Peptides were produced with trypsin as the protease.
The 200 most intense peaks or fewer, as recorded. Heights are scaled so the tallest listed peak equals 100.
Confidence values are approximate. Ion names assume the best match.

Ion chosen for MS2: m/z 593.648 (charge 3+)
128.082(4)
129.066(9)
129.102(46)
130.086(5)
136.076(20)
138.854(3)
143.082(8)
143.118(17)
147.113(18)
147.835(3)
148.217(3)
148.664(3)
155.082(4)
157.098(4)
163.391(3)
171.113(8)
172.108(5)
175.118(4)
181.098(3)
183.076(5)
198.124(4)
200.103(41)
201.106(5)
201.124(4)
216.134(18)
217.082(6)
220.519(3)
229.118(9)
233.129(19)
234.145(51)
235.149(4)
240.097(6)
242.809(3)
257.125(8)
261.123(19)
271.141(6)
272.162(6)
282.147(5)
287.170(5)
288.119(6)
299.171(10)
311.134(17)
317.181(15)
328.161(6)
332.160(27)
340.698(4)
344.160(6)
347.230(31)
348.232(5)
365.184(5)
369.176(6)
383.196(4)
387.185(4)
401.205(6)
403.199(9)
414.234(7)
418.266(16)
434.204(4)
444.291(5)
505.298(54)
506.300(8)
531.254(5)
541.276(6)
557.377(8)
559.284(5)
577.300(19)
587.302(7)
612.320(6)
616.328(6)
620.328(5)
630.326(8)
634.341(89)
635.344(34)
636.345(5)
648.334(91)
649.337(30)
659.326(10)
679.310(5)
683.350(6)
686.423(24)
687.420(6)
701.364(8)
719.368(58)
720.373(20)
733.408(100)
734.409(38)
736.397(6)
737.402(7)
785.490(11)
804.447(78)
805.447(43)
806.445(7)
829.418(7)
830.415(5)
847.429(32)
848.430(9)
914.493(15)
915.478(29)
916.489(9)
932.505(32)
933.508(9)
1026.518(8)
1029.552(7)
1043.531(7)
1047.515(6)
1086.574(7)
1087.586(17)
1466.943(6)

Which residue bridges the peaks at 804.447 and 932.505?
Difference 128.058, in line with glutamine (Q) (residue mass 128.059).

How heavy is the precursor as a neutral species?
The m/z less the proton mass (1.00728), all multiplied by 3, is 1777.922 Da.

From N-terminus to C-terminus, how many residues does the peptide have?
17 residues.

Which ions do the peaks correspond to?
y1-H2O = 129.102, y1-NH3 = 130.086, immonium Y = 136.076, internal AA = 143.082, internal AV-CO = 143.118, y1 = 147.113, internal AV = 171.113, internal AQ-CO = 172.108, b2-H2O = 198.124, internal AQ = 200.103, internal AQ isotope = 201.106, y4-NH3++ = 201.124, b2 = 216.134, internal ES = 217.082, internal VE = 229.118, internal PY-CO = 233.129, y2 = 234.145, y2 isotope = 235.149, internal QQ = 257.125, internal PY = 261.123, internal AAQ = 271.141, internal SAL = 272.162, internal ESA = 288.119, b3-H2O = 299.171, b3 = 317.181, internal AQQ = 328.161, internal PYA = 332.160, y3 = 347.230, y3 isotope = 348.232, internal AVES = 387.185, internal ESAL = 401.205, internal PYAA = 403.199, b4 = 414.234, y4 = 418.266, internal YAAQ = 434.204, y5 = 505.298, y5 isotope = 506.300, internal PYAAQ = 531.254, b5-H2O = 559.284, b5 = 577.300, y6-H2O = 616.328, b6-H2O = 630.326, y6 = 634.341, y6 isotope = 635.344, y6 2nd isotope = 636.345, b6 = 648.334, b6 isotope = 649.337, y13++ = 683.350, b7-H2O = 701.364, b7 = 719.368, b7 isotope = 720.373, y7 = 733.408, y7 isotope = 734.409, y8 = 804.447, y8 isotope = 805.447, y8 2nd isotope = 806.445, b8-H2O = 829.418, b8-H2O isotope = 830.415, b8 = 847.429, b8 isotope = 848.430, y9-H2O = 914.493, y9-NH3 = 915.478, y9-NH3 isotope = 916.489, y9 = 932.505, y9 isotope = 933.508, y10-NH3 = 1043.531

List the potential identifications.
KSTPYAAQQAVESALSK, almost certain

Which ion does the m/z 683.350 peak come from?
Identity of m/z 683.350: y13++ - the last 13 residues (YAAQQAVESALSK), charge 2+.

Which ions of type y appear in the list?
y1, y2, y3, y4, y5, y6, y7, y8, y9 and y13.